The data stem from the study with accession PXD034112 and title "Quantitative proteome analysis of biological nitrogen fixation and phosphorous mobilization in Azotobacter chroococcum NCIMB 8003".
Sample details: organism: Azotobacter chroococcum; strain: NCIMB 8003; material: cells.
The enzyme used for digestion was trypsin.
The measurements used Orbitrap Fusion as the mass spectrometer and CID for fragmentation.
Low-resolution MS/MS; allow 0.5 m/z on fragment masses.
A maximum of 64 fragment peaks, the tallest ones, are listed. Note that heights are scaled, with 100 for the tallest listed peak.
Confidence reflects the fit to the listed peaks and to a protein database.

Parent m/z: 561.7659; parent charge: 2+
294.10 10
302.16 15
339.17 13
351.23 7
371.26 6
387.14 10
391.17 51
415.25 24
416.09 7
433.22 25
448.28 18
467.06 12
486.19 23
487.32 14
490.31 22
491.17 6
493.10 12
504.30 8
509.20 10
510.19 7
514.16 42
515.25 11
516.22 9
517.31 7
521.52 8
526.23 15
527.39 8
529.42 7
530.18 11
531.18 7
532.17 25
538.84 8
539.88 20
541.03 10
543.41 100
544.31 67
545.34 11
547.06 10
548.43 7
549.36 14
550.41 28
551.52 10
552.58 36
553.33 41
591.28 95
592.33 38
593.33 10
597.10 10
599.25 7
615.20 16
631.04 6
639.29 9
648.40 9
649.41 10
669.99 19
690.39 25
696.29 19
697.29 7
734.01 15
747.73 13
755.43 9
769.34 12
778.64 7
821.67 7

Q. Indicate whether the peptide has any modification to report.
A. No, none to report.

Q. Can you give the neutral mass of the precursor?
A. The calculation (m/z − 1.00728) × 2 returns 1121.517 Da.

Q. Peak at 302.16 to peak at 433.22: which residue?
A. Subtraction gives 131.06, which matches the residue mass of methionine (M) (131.04).

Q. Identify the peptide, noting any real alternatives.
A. {"EGDMVTVSER": "confident"}

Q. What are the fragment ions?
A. 302.16 b3; 391.17 y3; 433.22 b4; 490.31 y4; 491.17 y4 iso1; 514.16 b5-H2O; 515.25 b5-H2O iso1; 532.17 b5; 552.58 p-H2O++; 591.28 y5; 592.33 y5 iso1; 690.39 y6

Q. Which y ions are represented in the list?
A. y3, y4, y5 and y6.

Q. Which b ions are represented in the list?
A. b3, b4 and b5.